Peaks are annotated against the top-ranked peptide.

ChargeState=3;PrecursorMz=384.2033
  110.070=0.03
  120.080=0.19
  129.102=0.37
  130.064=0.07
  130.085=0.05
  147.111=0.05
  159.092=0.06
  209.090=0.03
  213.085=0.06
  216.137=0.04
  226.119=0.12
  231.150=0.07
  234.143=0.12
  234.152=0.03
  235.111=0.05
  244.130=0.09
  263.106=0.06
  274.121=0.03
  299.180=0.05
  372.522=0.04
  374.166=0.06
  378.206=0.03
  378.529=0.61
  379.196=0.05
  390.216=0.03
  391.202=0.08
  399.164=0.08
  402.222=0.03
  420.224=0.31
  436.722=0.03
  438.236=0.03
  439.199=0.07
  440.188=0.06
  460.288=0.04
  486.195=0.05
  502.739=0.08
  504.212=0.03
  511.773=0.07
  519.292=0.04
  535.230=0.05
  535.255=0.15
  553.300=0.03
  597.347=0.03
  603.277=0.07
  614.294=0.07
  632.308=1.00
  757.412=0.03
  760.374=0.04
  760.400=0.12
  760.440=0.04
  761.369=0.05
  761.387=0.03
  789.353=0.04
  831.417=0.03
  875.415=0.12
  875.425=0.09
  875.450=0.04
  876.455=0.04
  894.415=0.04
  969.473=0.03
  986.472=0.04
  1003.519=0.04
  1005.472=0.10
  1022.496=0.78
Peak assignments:
147.111 → y_1 +K
234.143 → y_2 +S
420.224 → y_3 +W
535.255 → y_4 +D
632.308 → y_5 +P
760.400 → y_6 +K
875.425 → y_7 +D
1022.496 → y_8 +F
391.202 → b_3 +KFD
519.292 → b_4 +K
502.739 → b_8^2+
129.102 → y_1-H2O
130.085 → y_1-NH3
216.137 → y_2-H2O
402.222 → y_3-H2O
614.294 → y_5-H2O
1005.472 → y_8-NH3
374.166 → b_3-NH3
986.472 → b_8-H2O
378.529 → precursor-NH3^3+
213.085 → PD internal
244.130 → DK internal
274.121 → WS internal
399.164 → PDW internal
486.195 → PDWS internal
120.080 → immonium F
159.092 → immonium W
Best hit: KFDKPDWSK [99%]
Mods: none
Monoisotopic mass: 1149.5819 Da
Share of listed intensity explained: 73%
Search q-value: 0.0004

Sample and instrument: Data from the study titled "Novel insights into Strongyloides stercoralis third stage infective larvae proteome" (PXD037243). The sample was obtained from Strongyloides stercoralis. Protease: trypsin. Spectrometer: TripleTOF 5600.